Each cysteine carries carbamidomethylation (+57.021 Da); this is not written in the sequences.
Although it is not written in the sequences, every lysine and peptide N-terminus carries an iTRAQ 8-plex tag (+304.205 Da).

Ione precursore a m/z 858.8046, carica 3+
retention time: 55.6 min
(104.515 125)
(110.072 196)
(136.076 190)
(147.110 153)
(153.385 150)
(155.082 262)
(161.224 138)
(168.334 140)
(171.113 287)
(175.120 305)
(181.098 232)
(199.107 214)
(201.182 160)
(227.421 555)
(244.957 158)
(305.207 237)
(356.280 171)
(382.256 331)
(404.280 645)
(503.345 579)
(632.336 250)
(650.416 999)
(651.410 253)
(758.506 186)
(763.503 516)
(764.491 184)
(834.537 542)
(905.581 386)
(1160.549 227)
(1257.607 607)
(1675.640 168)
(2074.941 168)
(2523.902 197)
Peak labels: 175.12 -> y1 +R, 632.34 -> y5, 1160.55 -> y10, 1257.61 -> y11 +P, 404.28 -> b1 +V, 503.35 -> b2 +V, 650.42 -> b3 +F, 763.50 -> b4 +I, 834.54 -> b5 +A, 905.58 -> b6 +A, 155.08 -> internal PG, 171.11 -> internal GL, 181.10 -> internal PT-H2O, 199.11 -> internal PT
ID: VVFIAAPTITPGLNEDESLQR (prob. 99%)
Chemical formula: C108[13C]7H188N29[15N]O36 | Backbone bonds with an ion: 10 of 20 | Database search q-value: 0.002 | Organism: Capra hircus | Observed mass: 2573.392 Da | Specificity: one end was not made by the enzyme

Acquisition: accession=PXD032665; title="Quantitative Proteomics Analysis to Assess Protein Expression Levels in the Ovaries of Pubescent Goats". The sample is from Capra hircus. Recorded for this sample: strain: Anhui white goat; material: ovary; itraq mix: prepubertal and pubertal ovaries. For digestion, trypsin was used. MS instrument: Q Exactive HF.